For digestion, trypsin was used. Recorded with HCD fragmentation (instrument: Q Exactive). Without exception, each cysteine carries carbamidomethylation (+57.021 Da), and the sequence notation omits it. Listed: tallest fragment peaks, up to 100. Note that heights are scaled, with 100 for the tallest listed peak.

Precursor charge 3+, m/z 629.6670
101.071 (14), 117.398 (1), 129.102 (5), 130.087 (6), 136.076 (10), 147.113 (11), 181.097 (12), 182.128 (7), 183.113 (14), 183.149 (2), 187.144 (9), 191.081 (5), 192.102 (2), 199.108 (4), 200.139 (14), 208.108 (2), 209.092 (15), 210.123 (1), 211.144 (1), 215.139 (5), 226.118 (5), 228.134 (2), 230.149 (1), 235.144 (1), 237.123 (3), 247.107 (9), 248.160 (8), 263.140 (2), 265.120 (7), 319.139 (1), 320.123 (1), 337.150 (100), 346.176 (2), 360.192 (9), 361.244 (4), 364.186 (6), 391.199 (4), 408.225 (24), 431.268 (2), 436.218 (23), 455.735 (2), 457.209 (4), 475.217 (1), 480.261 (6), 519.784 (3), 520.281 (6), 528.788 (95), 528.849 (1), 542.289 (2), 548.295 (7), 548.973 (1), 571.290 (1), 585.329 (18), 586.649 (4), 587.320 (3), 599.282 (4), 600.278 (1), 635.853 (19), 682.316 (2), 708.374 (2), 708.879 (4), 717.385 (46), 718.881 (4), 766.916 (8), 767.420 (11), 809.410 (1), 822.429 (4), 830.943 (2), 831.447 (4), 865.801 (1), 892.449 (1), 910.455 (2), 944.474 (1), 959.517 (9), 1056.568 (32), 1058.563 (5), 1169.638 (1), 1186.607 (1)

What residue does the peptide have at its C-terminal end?
K = lysine.

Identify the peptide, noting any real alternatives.
EPQVYTLPPSREELTK 99%

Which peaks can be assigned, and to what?
337.150,b3-H2O
528.788,y9(2+)
717.385,y12(2+)
1056.568,y9
436.218,b4-H2O
635.853,y11(2+)
585.329,y10(2+)
209.092,b2-H2O
200.139,int. QV-CO
101.071,imm Q
147.113,y1
767.420,y13(2+) iso1
136.076,imm Y
959.517,y8
187.144,int. TL-CO
247.107,int. YT-H2O
766.916,y13(2+)
248.160,y2
265.120,int. YT
130.087,y1-NH3
480.261,y8(2+)
364.186,int. VYT
215.139,int. TL
226.118,int. PQ
129.102,y1-H2O
822.429,y14-NH3(2+)
391.199,int. QVY
599.282,b5-H2O
361.244,y3
199.108,a2
586.649,y15(3+)
519.784,y9-H2O(2+)
237.123,int. YT-CO
346.176,int. VYT-H2O
228.134,int. QV
708.374,y12-H2O(2+)
183.149,int. LP-CO
263.140,int. VY
830.943,y14(2+)
235.144,int. VY-CO
211.144,int. LP
230.149,y2-H2O